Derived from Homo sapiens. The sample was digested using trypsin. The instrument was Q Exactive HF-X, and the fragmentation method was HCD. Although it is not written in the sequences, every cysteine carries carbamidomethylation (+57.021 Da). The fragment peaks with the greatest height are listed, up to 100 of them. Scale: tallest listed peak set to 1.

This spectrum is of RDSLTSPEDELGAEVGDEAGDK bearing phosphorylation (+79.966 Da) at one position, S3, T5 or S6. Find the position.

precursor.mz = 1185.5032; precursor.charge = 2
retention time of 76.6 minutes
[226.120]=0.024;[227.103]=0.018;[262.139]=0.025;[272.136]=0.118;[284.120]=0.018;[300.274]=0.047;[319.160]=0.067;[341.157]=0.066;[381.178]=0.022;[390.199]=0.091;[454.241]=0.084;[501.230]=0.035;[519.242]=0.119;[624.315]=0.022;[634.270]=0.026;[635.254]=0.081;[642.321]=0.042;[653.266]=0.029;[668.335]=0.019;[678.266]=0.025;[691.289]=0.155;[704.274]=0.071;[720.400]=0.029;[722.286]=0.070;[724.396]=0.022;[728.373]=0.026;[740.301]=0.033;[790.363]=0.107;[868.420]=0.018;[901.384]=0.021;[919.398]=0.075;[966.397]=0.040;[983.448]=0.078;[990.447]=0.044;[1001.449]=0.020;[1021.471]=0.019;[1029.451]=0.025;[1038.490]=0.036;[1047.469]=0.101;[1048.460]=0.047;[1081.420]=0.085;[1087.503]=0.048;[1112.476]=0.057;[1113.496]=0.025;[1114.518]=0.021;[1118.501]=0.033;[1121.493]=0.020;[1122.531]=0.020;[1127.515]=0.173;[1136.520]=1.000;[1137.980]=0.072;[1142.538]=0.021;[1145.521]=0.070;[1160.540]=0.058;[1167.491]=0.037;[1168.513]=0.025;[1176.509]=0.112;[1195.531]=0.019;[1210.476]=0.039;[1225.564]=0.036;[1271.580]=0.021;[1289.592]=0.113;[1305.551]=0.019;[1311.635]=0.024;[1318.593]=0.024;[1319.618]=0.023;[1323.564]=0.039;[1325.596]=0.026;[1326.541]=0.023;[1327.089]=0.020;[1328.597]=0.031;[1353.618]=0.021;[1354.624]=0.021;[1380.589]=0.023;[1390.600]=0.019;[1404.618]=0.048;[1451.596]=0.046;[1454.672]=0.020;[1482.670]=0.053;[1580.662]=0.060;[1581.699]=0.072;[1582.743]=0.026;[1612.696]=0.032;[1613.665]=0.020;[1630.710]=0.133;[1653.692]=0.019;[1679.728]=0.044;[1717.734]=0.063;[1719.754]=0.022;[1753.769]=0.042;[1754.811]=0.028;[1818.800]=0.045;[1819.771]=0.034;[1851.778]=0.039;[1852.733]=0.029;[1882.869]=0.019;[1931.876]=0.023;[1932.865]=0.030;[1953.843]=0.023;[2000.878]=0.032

The observation of y18 at 1818.800 and y19 at 1931.876 is consistent with S3 and inconsistent with T5. The site that agrees with y17 at 1717.734, y18 at 1818.800 and y19 at 1931.876 is S3 and not S6. S3 bears the modification, and the peptide is RDS[Phospho]LTSPEDELGAEVGDEAGDK.

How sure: 99%
Labelled peaks: 227.103 int(PE); 262.139 y2; 272.136 b2; 319.160 y3; 341.157 b3-H3PO4; 390.199 y4; 454.241 b4-H3PO4; 501.230 y5-H2O; 519.242 y5; 634.270 y6; 635.254 b5-H2O; 642.321 b6-H3PO4; 653.266 b5; 691.289 y7; 722.286 b6-H2O; 740.301 b6; 790.363 y8; 868.420 b8-H3PO4; 901.384 y9-H2O; 919.398 y9; 966.397 b8; 983.448 b9-H3PO4; 990.447 y10; 1029.451 y11-H2O; 1047.469 y11; 1081.420 b9; 1112.476 b10-H3PO4; 1136.520 parent-H3PO4(2+); 1142.538 y12-H2O; 1160.540 y12; 1176.509 parent-H2O(2+); 1210.476 b10; 1225.564 b11-H3PO4; 1271.580 y13-H2O; 1289.592 y13; 1305.551 b11-H2O; 1323.564 b11; 1353.618 b13-H3PO4; 1354.624 b13-H3PO4 13C; 1380.589 b12; 1404.618 y14; 1451.596 b13; 1482.670 b14-H3PO4; 1580.662 b14; 1612.696 y16-H2O; 1613.665 y16-NH3; 1630.710 y16; 1679.728 b15; 1717.734 y17; 1753.769 b17-H3PO4; 1818.800 y18; 1851.778 b17; 1931.876 y19; 1932.865 y19 13C; 1953.843 b19-H3PO4; 2000.878 y20-H3PO4